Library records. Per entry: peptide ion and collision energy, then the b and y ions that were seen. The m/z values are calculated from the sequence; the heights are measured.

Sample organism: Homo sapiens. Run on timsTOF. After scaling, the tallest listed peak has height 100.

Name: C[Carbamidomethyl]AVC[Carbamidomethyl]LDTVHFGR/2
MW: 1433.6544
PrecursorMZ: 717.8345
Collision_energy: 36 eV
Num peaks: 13
232.075 100 b2
331.143 48 b3
379.209 58 y3
516.268 47 y4
604.258 74 b5
615.336 53 y5
716.384 56 y6
719.285 62 b6
831.411 55 y7
944.495 51 y8
1056.460 31 b9
1104.526 25 y9
1203.594 71 y10

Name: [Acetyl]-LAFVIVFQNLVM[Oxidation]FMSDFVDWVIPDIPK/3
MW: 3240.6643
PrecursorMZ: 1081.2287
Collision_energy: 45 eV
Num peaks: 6
472.277 68 y4
473.276 100 b4
904.950 89 y15^2
1082.588 39 y9
1084.544 95 y18^2
1385.205 82 y23^2

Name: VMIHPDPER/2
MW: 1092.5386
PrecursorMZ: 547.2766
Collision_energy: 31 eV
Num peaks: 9
344.200 62 b3
401.214 64 y3
481.259 39 b4
516.241 44 y4
613.294 100 y5
693.339 56 b6
750.353 25 y6
790.392 25 b7
863.437 36 y7

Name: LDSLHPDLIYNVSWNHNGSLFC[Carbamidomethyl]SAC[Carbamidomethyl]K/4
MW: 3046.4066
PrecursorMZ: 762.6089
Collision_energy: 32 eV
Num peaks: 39
313.125 49 y5^2
386.659 71 y6^2
389.690 44 b7^2
446.232 65 b8^2
465.213 48 y4
502.774 22 b9^2
566.293 39 b5
584.306 46 b10^2
625.243 56 y5
640.779 35 y11^2
641.327 83 b11^2
663.346 36 b6
690.862 33 b12^2
697.801 56 y12^2
734.378 47 b13^2
772.312 28 y6
778.373 37 b7
790.840 86 y13^2
834.356 83 y14^2
883.891 96 y15^2
885.396 53 y7
891.457 13 b8
940.912 98 y16^2
972.428 16 y8
1004.541 100 b9
1009.990 38 b17^2
1022.444 90 y17^2
1029.449 31 y9
1038.500 33 b18^2
1078.986 22 y18^2
1082.016 23 b19^2
1138.558 15 b20^2
1167.604 38 b10
1212.093 40 b21^2
1241.568 12 y21^2
1280.551 23 y11
1281.647 27 b11
1380.716 20 b12
1467.748 29 b13

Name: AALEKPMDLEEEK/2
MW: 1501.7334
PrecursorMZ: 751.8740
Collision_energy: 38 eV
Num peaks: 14
256.166 37 b3
276.155 33 y2
385.208 19 b4
405.198 100 y3
513.303 19 b5
647.325 44 y5
762.352 19 y6
856.423 15 b8
893.392 19 y7
990.445 34 y8
1098.550 13 b10
1118.540 19 y9
1227.593 19 b11
1431.704 32 y12

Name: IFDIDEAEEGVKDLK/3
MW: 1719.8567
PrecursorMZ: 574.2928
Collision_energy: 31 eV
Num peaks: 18
260.197 44 y2
375.224 39 y3
376.187 86 b3
494.769 63 y9^2
503.319 64 y4
602.387 91 y5
616.804 100 y11^2
659.409 49 y6
673.346 45 y12^2
730.859 70 y13^2
731.341 42 b13^2
788.451 23 y7
804.377 40 b7
804.394 48 y14^2
917.494 35 y8
988.531 32 y9
1117.573 40 y10
1232.600 34 y11

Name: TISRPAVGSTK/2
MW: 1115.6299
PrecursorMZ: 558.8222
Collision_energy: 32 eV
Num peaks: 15
215.139 36 b2
248.160 47 y2
335.193 20 y3
392.214 22 y4
458.272 66 b4
491.282 26 y5
626.362 18 b6
659.372 39 y7
725.430 53 b7
782.452 90 b8
815.473 35 y8
869.484 37 b9
902.505 100 y9
970.532 46 b10
1015.589 28 y10

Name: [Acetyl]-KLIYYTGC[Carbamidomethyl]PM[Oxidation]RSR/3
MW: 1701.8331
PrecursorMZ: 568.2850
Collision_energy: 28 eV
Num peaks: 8
284.197 19 b2
397.281 10 b3
521.257 20 b8^2
569.784 27 b9^2
653.787 100 y10^2
710.329 39 y11^2
766.871 21 y12^2
1306.567 21 y10

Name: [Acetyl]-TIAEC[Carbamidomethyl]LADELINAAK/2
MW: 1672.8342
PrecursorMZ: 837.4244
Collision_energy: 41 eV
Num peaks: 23
257.150 51 b2
289.187 96 y3
328.187 88 b3
403.230 100 y4
457.229 37 b4
516.314 38 y5
617.260 95 b5
629.398 45 y6
730.344 27 b6
758.441 65 y7
801.381 52 b7
873.468 53 y8
916.408 56 b8
944.505 92 y9
1045.451 37 b9
1057.589 44 y10
1158.535 32 b10
1217.620 51 y11
1271.619 64 b11
1346.662 69 y12
1417.699 48 y13
1456.699 23 b13
1527.736 21 b14

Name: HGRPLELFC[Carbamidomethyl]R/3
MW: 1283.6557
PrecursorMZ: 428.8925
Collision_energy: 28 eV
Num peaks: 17
281.166 17 b5^2
345.688 100 b6^2
351.189 36 b3
402.230 31 b7^2
448.242 35 b4
467.744 73 y7^2
482.218 44 y3
545.795 36 y8^2
561.326 28 b5
574.306 45 y9^2
595.302 21 y4
690.368 43 b6
724.345 41 y5
803.452 25 b7
837.429 35 y6
934.482 31 y7
950.521 40 b8